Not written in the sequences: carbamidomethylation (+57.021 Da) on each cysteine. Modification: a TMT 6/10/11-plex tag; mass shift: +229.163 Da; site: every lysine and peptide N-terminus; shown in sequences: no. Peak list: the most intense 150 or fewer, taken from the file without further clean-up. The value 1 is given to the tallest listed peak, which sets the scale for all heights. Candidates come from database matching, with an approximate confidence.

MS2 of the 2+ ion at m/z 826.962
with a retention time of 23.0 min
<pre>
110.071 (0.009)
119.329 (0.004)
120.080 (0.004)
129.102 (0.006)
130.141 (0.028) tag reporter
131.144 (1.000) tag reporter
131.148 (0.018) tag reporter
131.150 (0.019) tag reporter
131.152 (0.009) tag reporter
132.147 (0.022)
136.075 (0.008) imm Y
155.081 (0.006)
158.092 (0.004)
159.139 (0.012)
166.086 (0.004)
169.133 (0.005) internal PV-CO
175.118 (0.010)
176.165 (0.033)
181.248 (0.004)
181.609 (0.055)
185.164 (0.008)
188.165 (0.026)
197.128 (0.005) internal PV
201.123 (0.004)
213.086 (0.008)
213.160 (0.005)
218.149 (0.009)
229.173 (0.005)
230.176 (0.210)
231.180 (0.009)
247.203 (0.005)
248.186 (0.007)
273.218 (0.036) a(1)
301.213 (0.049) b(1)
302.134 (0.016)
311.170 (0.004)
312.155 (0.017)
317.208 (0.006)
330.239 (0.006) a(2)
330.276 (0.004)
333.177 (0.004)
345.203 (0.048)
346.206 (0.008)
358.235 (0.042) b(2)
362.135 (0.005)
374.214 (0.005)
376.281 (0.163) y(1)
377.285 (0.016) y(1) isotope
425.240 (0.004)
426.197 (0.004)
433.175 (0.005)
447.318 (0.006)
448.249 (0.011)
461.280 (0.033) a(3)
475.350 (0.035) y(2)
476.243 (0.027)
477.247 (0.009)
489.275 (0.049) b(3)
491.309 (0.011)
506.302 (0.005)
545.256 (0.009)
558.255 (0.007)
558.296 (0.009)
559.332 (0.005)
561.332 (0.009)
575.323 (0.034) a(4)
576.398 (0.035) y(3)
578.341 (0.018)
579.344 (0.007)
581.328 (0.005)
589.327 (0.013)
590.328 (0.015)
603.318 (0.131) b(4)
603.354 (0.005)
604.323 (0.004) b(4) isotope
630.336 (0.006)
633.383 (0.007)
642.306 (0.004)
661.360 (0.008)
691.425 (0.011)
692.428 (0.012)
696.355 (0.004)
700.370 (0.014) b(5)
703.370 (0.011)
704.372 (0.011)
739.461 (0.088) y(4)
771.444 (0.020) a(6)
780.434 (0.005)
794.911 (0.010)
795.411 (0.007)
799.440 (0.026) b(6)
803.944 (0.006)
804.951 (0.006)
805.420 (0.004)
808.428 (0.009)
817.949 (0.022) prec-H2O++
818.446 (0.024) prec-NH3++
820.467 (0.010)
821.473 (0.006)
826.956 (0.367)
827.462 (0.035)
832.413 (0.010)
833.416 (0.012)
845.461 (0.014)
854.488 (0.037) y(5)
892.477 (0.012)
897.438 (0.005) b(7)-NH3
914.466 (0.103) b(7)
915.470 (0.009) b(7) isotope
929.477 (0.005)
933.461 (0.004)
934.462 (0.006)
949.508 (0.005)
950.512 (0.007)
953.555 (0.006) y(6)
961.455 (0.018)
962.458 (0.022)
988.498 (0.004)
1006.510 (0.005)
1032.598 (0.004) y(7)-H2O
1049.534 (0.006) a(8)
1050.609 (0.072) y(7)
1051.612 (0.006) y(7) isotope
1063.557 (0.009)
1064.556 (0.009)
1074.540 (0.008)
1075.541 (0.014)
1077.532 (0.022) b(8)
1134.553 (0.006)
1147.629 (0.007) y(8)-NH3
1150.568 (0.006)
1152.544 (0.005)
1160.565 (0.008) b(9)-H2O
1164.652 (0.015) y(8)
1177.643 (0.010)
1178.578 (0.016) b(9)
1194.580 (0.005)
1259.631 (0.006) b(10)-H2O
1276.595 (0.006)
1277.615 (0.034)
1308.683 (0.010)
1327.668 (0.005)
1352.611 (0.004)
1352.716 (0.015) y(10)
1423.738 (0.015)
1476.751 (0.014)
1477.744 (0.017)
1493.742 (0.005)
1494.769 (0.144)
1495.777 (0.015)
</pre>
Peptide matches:
1. AGMNPVDYTVK (prob. 99%)
Calculated monoisotopic mass: 1651.9009 Da | Explained intensity: 56% | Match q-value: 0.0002 | Taxon: Escherichia coli | Residues whose order the peaks leave open: none

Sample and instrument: The sample material stems from Escherichia coli. Recorded for this sample: strain: DH5-alpha; material: cell lysate digest; medium: LB broth. The peptides result from digestion with trypsin. The mass spectrometer used was Orbitrap Fusion, with HCD as the fragmentation method.